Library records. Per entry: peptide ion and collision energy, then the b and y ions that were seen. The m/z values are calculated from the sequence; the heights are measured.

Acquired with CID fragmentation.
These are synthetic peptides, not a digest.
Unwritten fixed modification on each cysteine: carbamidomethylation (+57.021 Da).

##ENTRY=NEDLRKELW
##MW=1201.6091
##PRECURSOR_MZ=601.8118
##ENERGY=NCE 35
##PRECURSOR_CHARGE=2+
[205.097,24] [y1]
[244.093,24] [b2]
[288.163,1] [y4(2+)]
[318.181,29] [y2]
[359.120,20] [b3]
[366.214,1] [y5(2+)]
[378.704,4] [b6(2+)]
[422.756,34] [y6(2+)]
[443.225,26] [b7(2+)]
[472.204,2] [b4]
[480.269,66] [y7(2+)]
[499.767,100] [b8(2+)]
[544.790,24] [y8(2+)]
[575.319,16] [y4]
[628.305,15] [b5]
[731.420,16] [y5]
[756.400,40] [b6]
[844.504,37] [y6]
[885.442,36] [b7]
[959.531,36] [y7]
[998.527,27] [b8]
[1088.573,1] [y8]

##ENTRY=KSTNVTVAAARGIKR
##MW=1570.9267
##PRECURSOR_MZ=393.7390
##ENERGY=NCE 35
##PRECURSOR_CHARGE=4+
[139.438,1] [y3(3+)]
[152.111,1] [y2(2+)]
[158.445,1] [y4(3+)]
[159.095,1] [b3(2+)]
[175.119,6] [y1]
[210.478,1] [y5(3+)]
[216.116,1] [b4(2+)]
[216.134,1] [b2]
[237.163,1] [y4(2+)]
[257.836,1] [y7(3+)]
[265.650,3] [b5(2+)]
[281.515,16] [y8(3+)]
[303.214,1] [y2]
[314.538,25] [y9(3+)]
[315.214,25] [y5(2+)]
[316.174,27] [b6(2+)]
[348.221,33] [y10(3+)]
[350.732,6] [y6(2+)]
[365.708,4] [b7(2+)]
[386.219,22] [b12(3+)]
[386.251,22] [y7(2+)]
[401.227,2] [b8(2+)]
[416.298,1] [y3]
[419.258,2] [y12(3+)]
[421.770,100] [y8(2+)]
[431.225,18] [b4]
[436.745,1] [b9(2+)]
[466.612,1] [b14(3+)]
[471.304,91] [y9(2+)]
[472.264,81] [b10(2+)]
[481.951,25] [y14(3+)]
[521.828,58] [y10(2+)]
[530.293,28] [b5]
[550.315,1] [b11(2+)]
[571.362,2] [y11(2+)]
[628.383,2] [y12(2+)]
[631.341,10] [b6]
[635.367,1] [b13(2+)]
[699.415,1] [b14(2+)]
[700.458,1] [y6]
[722.423,1] [y14(2+)]
[730.409,4] [b7]
[771.495,1] [y7]
[801.446,1] [b8]
[842.532,1] [y8]
[872.484,1] [b9]

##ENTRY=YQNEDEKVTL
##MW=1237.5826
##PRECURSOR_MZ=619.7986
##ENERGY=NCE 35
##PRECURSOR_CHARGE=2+
[233.150,41] [y2]
[292.129,45] [b2]
[295.181,1] [y5(2+)]
[332.218,4] [y3]
[406.172,5] [b3]
[417.216,1] [y7(2+)]
[454.193,2] [b7(2+)]
[460.313,13] [y4]
[474.238,2] [y8(2+)]
[503.727,13] [b8(2+)]
[535.215,14] [b4]
[538.267,6] [y9(2+)]
[554.251,100] [b9(2+)]
[589.356,16] [y5]
[650.242,13] [b5]
[704.383,19] [y6]
[779.284,20] [b6]
[833.425,13] [y7]
[907.379,16] [b7]
[947.468,93] [y8]
[1006.448,91] [b8]
[1075.527,1] [y9]
[1107.495,11] [b9]

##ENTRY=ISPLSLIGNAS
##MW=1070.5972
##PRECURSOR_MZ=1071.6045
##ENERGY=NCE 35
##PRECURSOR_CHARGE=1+
[298.176,1] [b3]
[348.151,1] [y4]
[411.260,3] [b4]
[461.235,4] [y5]
[498.292,3] [b5]
[574.320,3] [y6]
[611.376,23] [b6]
[661.352,5] [y7]
[724.460,33] [b7]
[774.436,1] [y8]
[781.482,9] [b8]
[871.488,53] [y9]
[895.525,19] [b9]
[958.520,1] [y10]
[966.562,100] [b10]

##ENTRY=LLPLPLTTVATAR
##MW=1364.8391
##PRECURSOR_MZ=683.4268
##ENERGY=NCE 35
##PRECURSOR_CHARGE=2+
[227.175,5] [b2]
[246.156,1] [y2]
[309.682,1] [y6(2+)]
[324.228,7] [b3]
[347.204,3] [y3]
[360.206,1] [y7(2+)]
[416.748,1] [y8(2+)]
[418.241,4] [y4]
[437.312,11] [b4]
[465.274,39] [y9(2+)]
[517.309,2] [y5]
[534.365,1] [b5]
[618.357,5] [y6]
[626.885,5] [y12(2+)]
[647.449,2] [b6]
[719.405,6] [y7]
[748.497,2] [b7]
[832.489,2] [y8]
[849.544,1] [b8]
[929.541,100] [y9]
[948.613,1] [b9]
[1019.650,1] [b10]
[1042.625,3] [y10]
[1120.698,1] [b11]
[1139.678,38] [y11]
[1191.735,1] [b12]
[1252.762,1] [y12]

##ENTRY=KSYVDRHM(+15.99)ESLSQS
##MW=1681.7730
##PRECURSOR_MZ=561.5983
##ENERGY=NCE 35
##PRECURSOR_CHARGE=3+
[216.134,5] [b2]
[234.108,2] [y2]
[321.140,2] [y3]
[375.201,1] [b6(2+)]
[379.198,1] [b3]
[434.225,1] [y4]
[443.730,3] [b7(2+)]
[467.700,1] [y8(2+)]
[478.266,13] [b4]
[517.248,13] [b8(2+)]
[545.751,11] [y9(2+)]
[581.769,4] [b9(2+)]
[593.293,4] [b5]
[603.264,1] [y10(2+)]
[625.285,4] [b10(2+)]
[650.299,2] [y6]
[681.827,29] [b11(2+)]
[725.343,37] [b12(2+)]
[734.330,10] [y12(2+)]
[749.394,1] [b6]
[777.846,17] [y13(2+)]
[789.372,100] [b13(2+)]
[797.335,1] [y7]
[886.453,1] [b7]

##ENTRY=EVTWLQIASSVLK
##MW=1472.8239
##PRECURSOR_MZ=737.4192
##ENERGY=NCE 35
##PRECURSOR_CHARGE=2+
[229.118,7] [b2]
[260.197,31] [y2]
[330.166,7] [b3]
[359.229,45] [y7(2+)]
[359.265,45] [y3]
[423.258,7] [y8(2+)]
[446.297,50] [y4]
[516.245,38] [b4]
[533.329,43] [y5]
[572.840,65] [y10(2+)]
[604.366,100] [y6]
[623.364,73] [y11(2+)]
[629.329,46] [b5]
[672.898,82] [y12(2+)]
[717.451,75] [y7]
[757.388,12] [b6]
[845.509,91] [y8]
[870.472,36] [b7]
[941.509,62] [b8]
[958.593,71] [y9]
[1028.541,31] [b9]
[1115.573,11] [b10]
[1144.672,20] [y10]
[1214.642,27] [b11]
[1245.720,22] [y11]
[1327.726,40] [b12]
[1344.789,4] [y12]

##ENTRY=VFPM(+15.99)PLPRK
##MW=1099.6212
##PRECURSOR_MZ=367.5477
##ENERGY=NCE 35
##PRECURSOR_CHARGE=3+
[147.113,1] [y1]
[152.111,1] [y2(2+)]
[200.637,1] [y3(2+)]
[247.144,18] [b2]
[257.179,1] [y4(2+)]
[303.214,1] [y2]
[305.705,1] [y5(2+)]
[379.223,1] [y6(2+)]
[400.267,2] [y3]
[427.749,100] [y7(2+)]
[477.765,1] [b8(2+)]
[491.232,1] [b4]
[501.284,4] [y8(2+)]
[513.351,1] [y4]
[588.285,1] [b5]
[610.404,2] [y5]
[757.439,1] [y6]

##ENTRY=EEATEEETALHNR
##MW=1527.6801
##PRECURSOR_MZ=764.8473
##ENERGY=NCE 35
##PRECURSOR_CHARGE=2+
[259.092,5] [b2]
[289.162,26] [y2]
[330.130,7] [b3]
[420.720,3] [y7(2+)]
[426.221,82] [y3]
[431.177,5] [b4]
[485.241,6] [y8(2+)]
[539.305,91] [y4]
[549.762,7] [y9(2+)]
[560.220,5] [b5]
[600.286,48] [y10(2+)]
[610.342,71] [y5]
[635.805,100] [y11(2+)]
[677.792,14] [b12(2+)]
[689.262,10] [b6]
[700.326,19] [y12(2+)]
[711.390,97] [y6]
[818.305,7] [b7]
[840.432,56] [y7]
[919.353,5] [b8]
[969.475,79] [y8]
[990.390,19] [b9]
[1098.517,36] [y9]
[1103.474,12] [b10]
[1199.565,12] [y10]
[1240.533,27] [b11]
[1270.602,8] [y11]
[1354.576,7] [b12]

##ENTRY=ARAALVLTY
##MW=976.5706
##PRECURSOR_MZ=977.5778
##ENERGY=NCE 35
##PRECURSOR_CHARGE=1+
[283.129,2] [y2]
[299.183,6] [b3]
[370.220,8] [b4]
[396.213,2] [y3]
[483.304,24] [b5]
[495.281,4] [y4]
[582.372,62] [b6]
[608.365,2] [y5]
[679.403,4] [y6]
[695.456,49] [b7]
[750.440,6] [y7]
[796.504,100] [b8]
[906.541,6] [y8]